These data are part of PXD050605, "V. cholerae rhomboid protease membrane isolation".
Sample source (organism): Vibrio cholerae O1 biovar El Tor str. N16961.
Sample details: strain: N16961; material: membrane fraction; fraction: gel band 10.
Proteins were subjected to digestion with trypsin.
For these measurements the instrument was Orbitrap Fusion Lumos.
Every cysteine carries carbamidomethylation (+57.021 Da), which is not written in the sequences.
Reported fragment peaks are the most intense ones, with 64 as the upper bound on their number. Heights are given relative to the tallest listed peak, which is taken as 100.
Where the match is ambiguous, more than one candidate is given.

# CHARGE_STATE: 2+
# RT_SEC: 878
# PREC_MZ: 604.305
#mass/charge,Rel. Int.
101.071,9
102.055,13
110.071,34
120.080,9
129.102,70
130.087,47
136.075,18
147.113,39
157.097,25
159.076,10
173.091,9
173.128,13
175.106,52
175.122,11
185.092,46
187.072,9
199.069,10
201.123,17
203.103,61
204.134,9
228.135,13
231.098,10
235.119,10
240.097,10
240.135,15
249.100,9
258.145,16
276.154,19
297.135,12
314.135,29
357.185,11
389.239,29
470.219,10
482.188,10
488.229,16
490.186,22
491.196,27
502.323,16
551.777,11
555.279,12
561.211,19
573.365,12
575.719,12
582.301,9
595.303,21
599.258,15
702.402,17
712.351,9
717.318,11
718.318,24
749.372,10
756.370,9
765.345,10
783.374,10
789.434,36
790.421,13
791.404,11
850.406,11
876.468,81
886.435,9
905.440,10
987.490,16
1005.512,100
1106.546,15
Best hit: TTESSEALIEK - firm
PTMs: none; Formula: C50H86N12O22; Monoisotopic mass: 1206.5980 Da; Matched intensity: 56%; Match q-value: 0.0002; Species: Vibrio cholerae; Measured neutral mass: 1206.595 Da
Annotated peaks: 102.06 immonium E, 129.10 y_1-H2O, 130.09 y_1-NH3, 147.11 y_1, 175.11 a_2, 185.09 b_2-H2O, 203.10 b_2, 231.10 TE internal, 258.15 y_2-H2O, 276.15 y_2, 314.14 b_3-H2O, 389.24 y_3, 502.32 y_4, 573.37 y_5, 595.30 precursor-H2O++, 702.40 y_6, 789.43 y_7, 876.47 y_8, 987.49 y_9-H2O, 1005.51 y_9